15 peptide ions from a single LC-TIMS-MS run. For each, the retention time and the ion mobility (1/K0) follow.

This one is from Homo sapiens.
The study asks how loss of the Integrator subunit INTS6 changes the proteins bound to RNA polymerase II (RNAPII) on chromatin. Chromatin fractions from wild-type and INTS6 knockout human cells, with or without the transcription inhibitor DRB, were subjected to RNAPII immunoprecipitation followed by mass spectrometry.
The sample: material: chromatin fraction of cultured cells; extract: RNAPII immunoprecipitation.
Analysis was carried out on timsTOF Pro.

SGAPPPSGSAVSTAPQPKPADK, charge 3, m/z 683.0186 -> 1/K0 0.874, RT 10.7 min
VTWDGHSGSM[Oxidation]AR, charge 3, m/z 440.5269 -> 1/K0 0.721, RT 9.7 min
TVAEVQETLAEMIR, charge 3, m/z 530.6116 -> 1/K0 0.802, RT 39.3 min
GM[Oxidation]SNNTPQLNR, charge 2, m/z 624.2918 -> 1/K0 0.872, RT 9.3 min
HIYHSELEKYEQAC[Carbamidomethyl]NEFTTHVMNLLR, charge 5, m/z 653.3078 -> 1/K0 0.938, RT 37.8 min
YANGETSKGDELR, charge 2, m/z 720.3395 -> 1/K0 0.957, RT 8.0 min
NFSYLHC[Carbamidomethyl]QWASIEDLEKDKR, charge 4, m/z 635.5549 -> 1/K0 0.862, RT 28.5 min
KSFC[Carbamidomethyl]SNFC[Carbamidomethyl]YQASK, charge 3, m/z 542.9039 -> 1/K0 0.774, RT 16.2 min
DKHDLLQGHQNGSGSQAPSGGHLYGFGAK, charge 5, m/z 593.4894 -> 1/K0 0.905, RT 16.6 min
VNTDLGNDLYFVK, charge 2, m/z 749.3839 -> 1/K0 1.007, RT 30.8 min
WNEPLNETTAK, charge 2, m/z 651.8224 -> 1/K0 0.900, RT 17.3 min
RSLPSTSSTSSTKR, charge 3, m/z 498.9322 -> 1/K0 0.781, RT 5.8 min
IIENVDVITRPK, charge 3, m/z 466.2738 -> 1/K0 0.780, RT 19.7 min
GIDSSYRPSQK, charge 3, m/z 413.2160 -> 1/K0 0.713, RT 9.4 min
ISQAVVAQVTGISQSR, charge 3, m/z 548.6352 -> 1/K0 0.847, RT 25.9 min